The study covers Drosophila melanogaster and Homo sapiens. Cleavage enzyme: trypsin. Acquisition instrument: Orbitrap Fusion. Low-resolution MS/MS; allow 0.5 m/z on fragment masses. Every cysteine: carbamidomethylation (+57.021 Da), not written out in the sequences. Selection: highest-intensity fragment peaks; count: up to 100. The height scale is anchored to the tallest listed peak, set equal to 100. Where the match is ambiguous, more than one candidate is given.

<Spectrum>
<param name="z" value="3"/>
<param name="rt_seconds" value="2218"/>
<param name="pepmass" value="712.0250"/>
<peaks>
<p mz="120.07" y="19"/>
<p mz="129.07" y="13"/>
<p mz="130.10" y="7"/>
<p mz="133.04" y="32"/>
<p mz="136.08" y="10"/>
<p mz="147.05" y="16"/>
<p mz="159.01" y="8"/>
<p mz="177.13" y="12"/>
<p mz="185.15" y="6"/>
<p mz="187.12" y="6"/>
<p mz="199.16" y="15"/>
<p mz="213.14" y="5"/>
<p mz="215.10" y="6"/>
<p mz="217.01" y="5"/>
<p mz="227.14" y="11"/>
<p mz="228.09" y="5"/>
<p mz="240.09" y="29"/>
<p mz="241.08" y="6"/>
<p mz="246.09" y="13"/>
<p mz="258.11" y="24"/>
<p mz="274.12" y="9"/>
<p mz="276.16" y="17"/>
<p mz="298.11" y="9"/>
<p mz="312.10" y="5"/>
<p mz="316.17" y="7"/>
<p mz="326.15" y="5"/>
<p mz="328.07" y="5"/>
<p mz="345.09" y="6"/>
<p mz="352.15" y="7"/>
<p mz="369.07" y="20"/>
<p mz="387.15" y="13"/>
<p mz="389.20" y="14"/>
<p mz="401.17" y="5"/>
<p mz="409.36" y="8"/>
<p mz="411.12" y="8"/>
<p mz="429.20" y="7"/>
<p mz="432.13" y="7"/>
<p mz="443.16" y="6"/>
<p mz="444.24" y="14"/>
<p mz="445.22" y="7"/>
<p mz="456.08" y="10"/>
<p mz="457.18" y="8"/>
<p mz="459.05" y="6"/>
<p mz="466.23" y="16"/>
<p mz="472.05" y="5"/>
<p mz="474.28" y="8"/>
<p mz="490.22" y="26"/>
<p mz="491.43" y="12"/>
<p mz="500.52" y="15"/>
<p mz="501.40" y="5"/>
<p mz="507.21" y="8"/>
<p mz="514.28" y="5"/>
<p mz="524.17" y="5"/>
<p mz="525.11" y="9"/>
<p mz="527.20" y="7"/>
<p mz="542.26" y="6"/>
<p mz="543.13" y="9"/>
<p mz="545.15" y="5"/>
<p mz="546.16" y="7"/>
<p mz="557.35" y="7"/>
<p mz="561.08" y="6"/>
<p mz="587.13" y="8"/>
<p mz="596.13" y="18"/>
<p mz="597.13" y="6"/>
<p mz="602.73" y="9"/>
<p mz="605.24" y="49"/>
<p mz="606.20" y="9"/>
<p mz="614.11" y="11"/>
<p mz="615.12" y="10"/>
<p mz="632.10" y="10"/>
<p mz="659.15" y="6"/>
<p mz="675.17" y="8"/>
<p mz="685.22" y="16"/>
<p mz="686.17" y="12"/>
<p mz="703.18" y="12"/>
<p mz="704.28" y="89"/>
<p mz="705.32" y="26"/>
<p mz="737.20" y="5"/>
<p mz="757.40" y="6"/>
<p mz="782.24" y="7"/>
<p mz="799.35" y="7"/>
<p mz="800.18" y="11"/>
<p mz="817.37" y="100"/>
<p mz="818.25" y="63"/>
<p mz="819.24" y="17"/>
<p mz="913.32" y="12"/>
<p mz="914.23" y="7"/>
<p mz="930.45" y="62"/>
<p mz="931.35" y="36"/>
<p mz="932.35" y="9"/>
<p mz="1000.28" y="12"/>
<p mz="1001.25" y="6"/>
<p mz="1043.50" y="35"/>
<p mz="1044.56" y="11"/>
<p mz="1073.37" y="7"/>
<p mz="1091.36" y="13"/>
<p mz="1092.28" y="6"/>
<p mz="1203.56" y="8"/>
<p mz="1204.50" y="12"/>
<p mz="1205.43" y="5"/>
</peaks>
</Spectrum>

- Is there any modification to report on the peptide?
  No, none to report.

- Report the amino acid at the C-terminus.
  Residue: lysine (K).

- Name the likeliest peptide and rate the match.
  EQESSAADLCLLLVDTLEK 0.98

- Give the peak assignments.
    129.07 y1-H2O
  147.05 y1
  240.09 b2-H2O
  258.11 b2 or y2-H2O
  276.16 y2
  369.07 b3-H2O
  387.15 b3
  389.20 y3
  456.08 b4-H2O
  466.23 b9²⁺ or y8²⁺
  490.22 y4
  543.13 b5-H2O
  546.16 b10²⁺
  561.08 b5
  602.73 b11²⁺ or y10²⁺
  605.24 y5
  606.20 y5 iso1
  614.11 b6-H2O
  632.10 b6
  685.22 b7-H2O
  703.18 b7
  704.28 y6
  705.32 y6 iso1
  799.35 y7-H2O
  800.18 b8-H2O
  817.37 y7
  913.32 b9-H2O
  914.23 b9-H2O iso1
  930.45 y8
  1043.50 y9
  1044.56 y9 iso1
  1073.37 b10-H2O
  1091.36 b10
  1092.28 b10 iso1
  1203.56 y10
  1204.50 b11
  1205.43 b11 iso1

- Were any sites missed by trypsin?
  No, none.

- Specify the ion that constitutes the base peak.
  m/z 817.37: y7, the last 7 residues (LVDTLEK), charge 1+.

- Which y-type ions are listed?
  y1, y2, y3, y4, y5, y6, y7, y8, y9 and y10.